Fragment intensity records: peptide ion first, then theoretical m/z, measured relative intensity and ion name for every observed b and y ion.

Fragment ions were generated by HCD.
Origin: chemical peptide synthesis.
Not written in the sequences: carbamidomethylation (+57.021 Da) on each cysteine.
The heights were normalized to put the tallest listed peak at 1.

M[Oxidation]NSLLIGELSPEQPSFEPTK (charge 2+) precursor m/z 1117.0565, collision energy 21
147.1128 <0.035> (y1)
262.0856 <0.160> (b2)
345.2133 <0.383> (y3)
349.1176 <0.097> (b3)
462.2017 <0.251> (b4)
474.2558 <0.142> (y4)
575.2858 <0.489> (b5)
688.3698 <0.573> (b6)
745.3913 <0.103> (b7)
805.4091 <0.550> (y7)
874.4339 <0.247> (b8)
933.4677 <0.063> (y8)
986.5173 <0.057> (y18²⁺)
987.5179 <0.434> (b9)
1074.5499 <0.453> (b10)
1159.5630 <1.000> (y10)
1246.5950 <0.738> (y11)
1359.6791 <0.289> (y12)
1428.7039 <0.224> (b13)
1488.7217 <0.104> (y13)
1545.7432 <0.782> (y14)
1658.8271 <0.227> (y15)
1771.9113 <0.098> (y16)
1888.8997 <0.058> (b17)

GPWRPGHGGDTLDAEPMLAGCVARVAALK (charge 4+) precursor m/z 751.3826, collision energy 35
147.1128 <1.000> (y1)
155.0815 <0.685> (b2)
260.1969 <0.319> (y2)
423.2119 <0.175> (b8²⁺)
473.2251 <0.119> (b14³⁺)
497.2619 <0.631> (b4)
509.2361 <0.458> (b10²⁺)
558.3214 <0.137> (y11²⁺)
559.7599 <0.213> (b11²⁺)
614.8633 <0.239> (y12²⁺)
616.3020 <0.187> (b12²⁺)
651.3362 <0.201> (b6)
673.8154 <0.755> (b13²⁺)
709.3340 <0.446> (b14²⁺)
728.4777 <0.186> (y7)
728.9100 <0.556> (y14²⁺)
773.8553 <0.480> (b15²⁺)
788.3951 <0.257> (b7)
886.4633 <0.132> (y17²⁺)
891.4322 <0.136> (b26³⁺)
982.5006 <0.120> (y28³⁺)
987.5768 <0.202> (y9)
1017.4650 <0.189> (b10)
1044.5983 <0.618> (y10)
1115.6354 <0.618> (y11)
1228.7195 <0.264> (y12)
1456.8127 <0.192> (y14)
1546.7034 <0.159> (b15)

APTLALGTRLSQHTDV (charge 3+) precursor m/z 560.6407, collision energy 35
118.0863 <0.097> (y1)
169.0972 <1.000> (b2)
270.1448 <0.396> (b3)
334.1609 <0.152> (y3)
383.2289 <0.284> (b4)
471.2198 <0.273> (y4)
557.2860 <0.145> (y10²⁺)
613.8280 <0.212> (y11²⁺)
649.3466 <0.549> (y12²⁺)
705.8886 <0.296> (y13²⁺)
756.4125 <0.447> (y14²⁺)
955.4955 <0.100> (y8)
1113.5647 <0.595> (y10)
1226.6488 <0.235> (y11)
1297.6859 <0.325> (y12)

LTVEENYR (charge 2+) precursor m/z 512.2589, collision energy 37
175.1190 <0.162> (y1)
215.1390 <0.255> (b2)
338.1823 <0.068> (y2)
443.2500 <0.007> (b4)
452.2252 <0.223> (y3)
581.2678 <0.478> (y4)
710.3104 <0.965> (y5)
809.3788 <1.000> (y6)
910.4265 <0.444> (y7)

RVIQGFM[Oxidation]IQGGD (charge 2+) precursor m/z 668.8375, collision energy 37
134.0448 <0.507> (y1)
191.0663 <0.358> (y2)
248.0877 <0.134> (y3)
256.1768 <0.121> (b2)
351.2083 <0.204> (b6²⁺)
369.2609 <0.335> (b3)
376.1463 <0.133> (y4)
424.7260 <0.209> (b7²⁺)
489.2303 <0.019> (y5)
497.3195 <0.409> (b4)
554.3409 <0.626> (b5)
573.8080 <0.039> (b10²⁺)
701.4093 <1.000> (b6)
848.4447 <0.960> (b7)
961.5288 <0.216> (b8)
1089.5874 <0.104> (b9)
1146.6088 <0.013> (b10)

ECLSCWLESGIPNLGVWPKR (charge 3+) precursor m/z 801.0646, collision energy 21
290.0805 <0.210> (b2)
293.6766 <0.042> (y4²⁺)
371.7216 <0.112> (y6²⁺)
400.2667 <0.060> (y3)
403.1646 <0.097> (b3)
533.8115 <1.000> (y9²⁺)
586.3460 <0.062> (y4)
618.8642 <0.140> (y11²⁺)
662.3802 <0.264> (y12²⁺)
726.9016 <0.440> (y13²⁺)
783.4435 <0.434> (y14²⁺)
876.4832 <0.364> (y15²⁺)
956.4985 <0.265> (y16²⁺)
1000.0145 <0.464> (y17²⁺)
1056.5566 <0.325> (y18²⁺)
1066.6156 <0.129> (y9)
1222.4867 <0.043> (b10)
1335.5708 <0.038> (b11)

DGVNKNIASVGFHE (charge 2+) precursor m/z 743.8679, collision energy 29
148.0604 <0.073> (y1)
173.0557 <0.057> (b2)
272.1241 <0.255> (b3)
285.1194 <1.000> (y2)
386.1670 <0.077> (b4)
432.1878 <0.128> (y3)
489.2092 <0.459> (y4)
514.2620 <0.086> (b5)
528.2776 <0.060> (b11²⁺)
551.2880 <0.094> (y10²⁺)
588.2776 <0.206> (y5)
608.3094 <0.302> (y11²⁺)
628.3049 <0.217> (b6)
657.8437 <0.068> (y12²⁺)
670.3413 <0.293> (b13²⁺)
675.3097 <0.404> (y6)
686.3544 <0.424> (y13²⁺)
741.3890 <0.201> (b7)
746.3468 <0.639> (y7)
812.4261 <0.127> (b8)
859.4308 <0.352> (y8)
899.4581 <0.049> (b9)
973.4738 <0.541> (y9)
998.5266 <0.082> (b10)
1055.5480 <0.057> (b11)
1101.5687 <0.152> (y10)
1202.6165 <0.143> (b12)
1215.6117 <0.102> (y11)

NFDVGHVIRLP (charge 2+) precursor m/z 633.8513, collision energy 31
262.1186 <0.452> (b2)
377.1456 <0.405> (b3)
519.7776 <0.314> (b9²⁺)
576.8298 <0.418> (y10²⁺)
734.4672 <0.432> (y6)
791.4886 <1.000> (y7)
890.5571 <0.376> (y8)
1005.5840 <0.720> (y9)

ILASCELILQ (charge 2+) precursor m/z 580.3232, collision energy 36
147.0764 <1.000> (y1)
227.1754 <0.152> (b2)
260.1605 <0.417> (y2)
674.3178 <0.320> (b6)
787.4019 <0.173> (b7)

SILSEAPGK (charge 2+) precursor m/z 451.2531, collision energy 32
147.1128 <0.044> (y1)
201.1234 <0.434> (b2)
204.1343 <0.071> (y2)
294.6530 <0.002> (y6²⁺)
301.1870 <1.000> (y3)
314.2074 <0.020> (b3)
351.1951 <0.014> (y7²⁺)
372.2242 <0.193> (y4)
501.2667 <0.061> (y5)
588.2988 <0.246> (y6)
701.3828 <0.339> (y7)
814.4669 <0.002> (y8)

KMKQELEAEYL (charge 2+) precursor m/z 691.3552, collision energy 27
132.1019 <0.107> (y1)
260.1427 <0.046> (b2)
295.1652 <0.758> (y2)
388.2377 <0.053> (b3)
424.2078 <0.043> (y3)
444.2364 <0.039> (b7²⁺)
479.7549 <0.118> (b8²⁺)
495.2449 <0.034> (y4)
516.2963 <0.044> (b4)
544.2762 <0.511> (b9²⁺)
561.7875 <0.054> (y9²⁺)
625.8079 <0.604> (b10²⁺)
645.3389 <0.067> (b5)
758.4229 <0.147> (b6)
887.4655 <0.206> (b7)
958.5026 <0.248> (b8)
1087.5452 <1.000> (b9)
1122.5677 <0.069> (y9)
1250.6085 <0.107> (b10)
1253.6083 <0.043> (y10)

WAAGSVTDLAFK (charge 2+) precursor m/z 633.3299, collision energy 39
147.1128 <0.492> (y1)
258.1237 <1.000> (b2)
294.1812 <0.747> (y2)
329.1608 <0.208> (b3)
365.2183 <0.590> (y3)
469.2531 <0.080> (y9²⁺)
478.3024 <0.557> (y4)
593.3293 <0.266> (y5)
694.3770 <0.475> (y6)
793.4454 <0.147> (y7)
880.4775 <0.136> (y8)
937.4989 <0.308> (y9)
1008.5360 <0.538> (y10)
1079.5731 <0.286> (y11)

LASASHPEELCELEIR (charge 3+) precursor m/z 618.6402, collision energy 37
175.1190 <0.281> (y1)
185.1284 <0.241> (b2)
288.2030 <0.348> (y2)
417.2456 <0.063> (y3)
518.2589 <0.349> (b10²⁺)
530.3297 <0.146> (y4)
567.2885 <0.026> (b6)
644.3161 <0.065> (y10²⁺)
659.3723 <0.144> (y5)
712.8456 <0.061> (y11²⁺)
756.3616 <0.025> (y12²⁺)
819.4029 <0.197> (y6)
870.9147 <0.050> (y15²⁺)
922.4265 <0.044> (b9)
932.4870 <0.115> (y7)
1035.5105 <0.118> (b10)
1061.5295 <0.113> (y8)
1190.5721 <0.101> (y9)
1287.6249 <1.000> (y10)

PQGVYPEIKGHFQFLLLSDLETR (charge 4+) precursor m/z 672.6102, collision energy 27
175.1190 <0.027> (y1)
226.1186 <0.030> (b2)
276.1666 <0.097> (y2)
283.1401 <0.022> (b3)
360.6798 <0.037> (y6²⁺)
405.2092 <0.139> (y3)
417.2218 <0.074> (y7²⁺)
494.5894 <0.077> (b13³⁺)
518.2933 <0.204> (y4)
543.6122 <0.332> (b14³⁺)
581.3069 <0.285> (b15³⁺)
619.0016 <0.102> (b16³⁺)
633.3203 <0.303> (y5)
720.3522 <1.000> (y6)
741.3804 <0.106> (b13²⁺)
802.4337 <0.043> (y20³⁺)
814.9146 <0.362> (b14²⁺)
833.4363 <0.494> (y7)
871.4567 <0.570> (b15²⁺)
927.9987 <0.423> (b16²⁺)
946.5204 <0.234> (y8)
984.5407 <0.057> (b17²⁺)
1085.5702 <0.084> (b19²⁺)